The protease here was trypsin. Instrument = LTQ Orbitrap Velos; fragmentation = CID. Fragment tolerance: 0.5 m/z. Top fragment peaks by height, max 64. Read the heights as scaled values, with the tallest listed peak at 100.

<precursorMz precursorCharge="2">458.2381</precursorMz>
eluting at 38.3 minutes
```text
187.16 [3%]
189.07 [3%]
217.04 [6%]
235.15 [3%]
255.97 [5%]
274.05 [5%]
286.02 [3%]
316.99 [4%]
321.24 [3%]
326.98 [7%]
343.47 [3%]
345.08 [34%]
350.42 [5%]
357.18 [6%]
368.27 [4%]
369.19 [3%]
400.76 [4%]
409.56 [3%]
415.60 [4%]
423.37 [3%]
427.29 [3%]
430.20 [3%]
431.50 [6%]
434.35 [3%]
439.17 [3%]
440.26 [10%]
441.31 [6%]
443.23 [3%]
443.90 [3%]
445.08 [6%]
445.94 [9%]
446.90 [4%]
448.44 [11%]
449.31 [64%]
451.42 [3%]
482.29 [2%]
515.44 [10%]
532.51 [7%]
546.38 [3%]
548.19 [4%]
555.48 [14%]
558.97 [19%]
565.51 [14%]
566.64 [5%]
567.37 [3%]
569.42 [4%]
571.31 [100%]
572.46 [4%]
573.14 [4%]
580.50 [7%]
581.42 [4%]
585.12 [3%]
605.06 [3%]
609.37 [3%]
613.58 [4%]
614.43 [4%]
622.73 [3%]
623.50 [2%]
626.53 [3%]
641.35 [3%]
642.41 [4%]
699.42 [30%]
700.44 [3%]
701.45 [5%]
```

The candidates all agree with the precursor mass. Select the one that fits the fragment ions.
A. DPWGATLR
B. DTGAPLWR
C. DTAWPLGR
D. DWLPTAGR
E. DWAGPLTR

Chosen: B (DTGAPLWR).

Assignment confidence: 0.98
Fragment assignments:
- y4, 571.31
- y5, 642.41
- y6, 699.42
- b2, 217.04
- b3, 274.05
- b4, 345.08
- b3-H2O, 255.97
- a2, 189.07
- parent-H2O++, 449.31
- y4 isotope, 572.46
- y6 isotope, 700.44